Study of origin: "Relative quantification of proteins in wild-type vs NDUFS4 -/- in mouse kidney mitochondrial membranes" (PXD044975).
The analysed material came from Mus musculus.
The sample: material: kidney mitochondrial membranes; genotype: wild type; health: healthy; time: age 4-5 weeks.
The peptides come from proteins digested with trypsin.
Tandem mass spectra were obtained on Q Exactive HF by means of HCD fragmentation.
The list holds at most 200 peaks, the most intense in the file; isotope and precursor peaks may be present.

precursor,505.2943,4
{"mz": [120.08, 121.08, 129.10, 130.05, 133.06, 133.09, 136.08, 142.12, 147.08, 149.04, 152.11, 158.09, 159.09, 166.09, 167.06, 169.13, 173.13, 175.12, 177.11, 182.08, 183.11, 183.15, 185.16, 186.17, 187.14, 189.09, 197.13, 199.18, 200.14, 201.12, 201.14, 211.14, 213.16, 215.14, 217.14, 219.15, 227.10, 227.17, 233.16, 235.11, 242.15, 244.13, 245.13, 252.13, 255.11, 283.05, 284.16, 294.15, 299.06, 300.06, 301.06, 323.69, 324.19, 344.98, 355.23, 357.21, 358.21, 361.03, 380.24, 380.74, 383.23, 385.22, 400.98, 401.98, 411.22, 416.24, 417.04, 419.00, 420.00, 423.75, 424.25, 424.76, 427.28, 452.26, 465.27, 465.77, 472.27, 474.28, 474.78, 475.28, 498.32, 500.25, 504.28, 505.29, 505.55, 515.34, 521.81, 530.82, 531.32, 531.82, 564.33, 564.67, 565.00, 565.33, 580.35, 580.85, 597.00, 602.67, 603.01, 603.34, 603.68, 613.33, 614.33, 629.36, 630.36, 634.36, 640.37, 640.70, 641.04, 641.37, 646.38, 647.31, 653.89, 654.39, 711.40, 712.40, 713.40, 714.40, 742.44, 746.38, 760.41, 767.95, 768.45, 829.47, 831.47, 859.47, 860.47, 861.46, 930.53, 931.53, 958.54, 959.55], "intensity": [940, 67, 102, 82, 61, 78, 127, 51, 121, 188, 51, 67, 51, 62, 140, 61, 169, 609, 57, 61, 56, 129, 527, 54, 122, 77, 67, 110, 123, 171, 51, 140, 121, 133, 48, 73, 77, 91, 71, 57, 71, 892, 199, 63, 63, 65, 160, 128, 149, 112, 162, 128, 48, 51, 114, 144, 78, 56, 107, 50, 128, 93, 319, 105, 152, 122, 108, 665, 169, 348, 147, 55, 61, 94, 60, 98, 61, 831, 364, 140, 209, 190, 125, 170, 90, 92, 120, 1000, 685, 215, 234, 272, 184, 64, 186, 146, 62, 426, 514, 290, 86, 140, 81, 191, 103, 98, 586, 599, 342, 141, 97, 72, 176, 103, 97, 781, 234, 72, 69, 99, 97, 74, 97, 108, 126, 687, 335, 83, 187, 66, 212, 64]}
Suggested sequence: VLDRLDFVLTSLMALRR, 0.99
Molecular formula: C90H156N26O24S
Monoisotopic mass: 2017.1507 Da
Share of listed intensity explained: 68%
Cleavages seen: 14 of 16
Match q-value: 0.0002
Protein's organism: Mus musculus
Observed mass: 2017.148 Da
Order not fixed by the main ion series: A14-R16
Annotation: F immonium (120.08) | F immonium 13C (121.08) | y1-NH3 (158.09) | internal-SL-CO (173.13) | y1 (175.12) | internal-SL-H2O (183.11) | a2 (185.16) | a2 13C (186.17) | internal-LT-CO (187.14) | internal-TS (189.09) | internal-LT-H2O (197.13) | internal-SL (201.12) | b2 (213.16) | internal-LT (215.14) | internal-LM-CO (217.14) | internal-LM (245.13) | y5^2 (323.69) | y5^2 13C (324.19) | y6^2 (380.24) | y6^2 13C (380.74) | internal-LDR (385.22) | y7^2 (423.75) | y7^2 13C (424.25) | y7^2 13C2 (424.76) | y3-NH3 (427.28) | y8-H2O^2 (465.27) | internal-MALR (472.27) | y8^2 (474.28) | y8^2 13C (474.78) | y8^2 13C2 (475.28) | y4-NH3 (498.32) | internal-DRLD (500.25) | y4 (515.34) | y9-H2O^2 (521.81) | y9^2 (530.82) | y9^2 13C (531.32) | y9^2 13C2 (531.82) | y14^3 (564.33) | y14^3 13C (564.67) | y14^3 13C2 (565.00) | y14^3 13C3 (565.33) | y10^2 (580.35) | y10^2 13C (580.85) | y15^3 (602.67) | y15^3 13C (603.01) | y15^3 13C2 (603.34) | y15^3 13C3 (603.68) | y5-NH3 (629.36) | y5-NH3 13C (630.36) | y16^3 (640.37) | y16^3 13C (640.70) | y16^3 13C2 (641.04) | y16^3 13C3 (641.37) | y5 (646.38) | y11^2 (653.89) | y12^2 (711.40) | b6 (712.40) | b6 13C (713.40) | b6 13C2 (714.40) | y6-NH3 (742.44) | y13^2 (767.95) | y13^2 13C (768.45) | y7-NH3 (829.47) | a7 (831.47) | b7 (859.47) | b7 13C (860.47) | y8-NH3 (930.53) | y8-NH3 13C (931.53) | b8 (958.54) | b8 13C (959.55)